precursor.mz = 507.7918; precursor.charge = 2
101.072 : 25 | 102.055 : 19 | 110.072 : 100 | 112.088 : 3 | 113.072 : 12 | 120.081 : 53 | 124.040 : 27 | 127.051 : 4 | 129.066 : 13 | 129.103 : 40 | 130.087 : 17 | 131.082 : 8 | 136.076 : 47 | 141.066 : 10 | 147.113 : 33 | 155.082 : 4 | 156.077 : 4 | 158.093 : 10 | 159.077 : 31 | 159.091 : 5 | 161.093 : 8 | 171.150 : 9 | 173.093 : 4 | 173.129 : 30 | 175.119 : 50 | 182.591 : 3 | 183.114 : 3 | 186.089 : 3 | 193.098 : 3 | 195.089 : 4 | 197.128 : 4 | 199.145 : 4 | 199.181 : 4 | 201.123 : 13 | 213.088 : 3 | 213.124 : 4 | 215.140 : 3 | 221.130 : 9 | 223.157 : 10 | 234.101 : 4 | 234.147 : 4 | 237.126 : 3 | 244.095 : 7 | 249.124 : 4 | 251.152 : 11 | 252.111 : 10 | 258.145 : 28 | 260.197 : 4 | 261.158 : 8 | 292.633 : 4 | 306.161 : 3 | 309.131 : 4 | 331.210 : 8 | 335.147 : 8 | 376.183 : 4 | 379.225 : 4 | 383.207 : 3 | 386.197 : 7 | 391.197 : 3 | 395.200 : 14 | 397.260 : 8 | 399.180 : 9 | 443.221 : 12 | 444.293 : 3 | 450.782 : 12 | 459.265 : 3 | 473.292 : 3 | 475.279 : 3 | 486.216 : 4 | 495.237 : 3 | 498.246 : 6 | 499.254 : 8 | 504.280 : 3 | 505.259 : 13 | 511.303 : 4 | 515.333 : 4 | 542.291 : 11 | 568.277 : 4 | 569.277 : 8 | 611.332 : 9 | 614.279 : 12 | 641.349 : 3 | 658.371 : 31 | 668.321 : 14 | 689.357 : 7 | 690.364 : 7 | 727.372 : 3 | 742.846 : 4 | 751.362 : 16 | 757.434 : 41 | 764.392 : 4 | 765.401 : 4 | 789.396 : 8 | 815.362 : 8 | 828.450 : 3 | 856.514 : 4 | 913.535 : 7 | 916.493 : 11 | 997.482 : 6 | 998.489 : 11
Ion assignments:
110.072,imm H
120.081,imm F
129.103,y1-H2O
130.087,y1-NH3
131.082,a2
141.066,b2-H2O
147.113,y1
159.077,b2
258.145,b3
260.197,y2
379.225,y6(2+)
397.260,y3
399.180,int FNH
498.246,int VFNH
504.280,b5
511.303,y4
641.349,y5-NH3
658.371,y5
757.434,y6
856.514,y7
913.535,y8
Sequence: TGVVFNHLK
ID confidence: 0.99
Alternatives: none in contention
PTMs: none
Chemical formula: C47H75N13O12
Mass error: +3.2 ppm
Cleavages seen: 8 of 8
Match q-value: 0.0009
Termini: one end was not made by the enzyme
Order not shown by the fragments: none

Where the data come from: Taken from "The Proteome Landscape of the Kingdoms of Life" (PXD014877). Automated in-StageTip (PreOmics iST) lysis, reduction and alkylation at 95 °C, trypsin/LysC digestion; eukaryotic peptides fractionated into 8 high-pH reversed-phase fractions; nanoLC on uPAC micropillar columns, label-free DDA on Q Exactive HF-X. Peptides were generated by digestion with trypsin. Note that fragmentation was by HCD.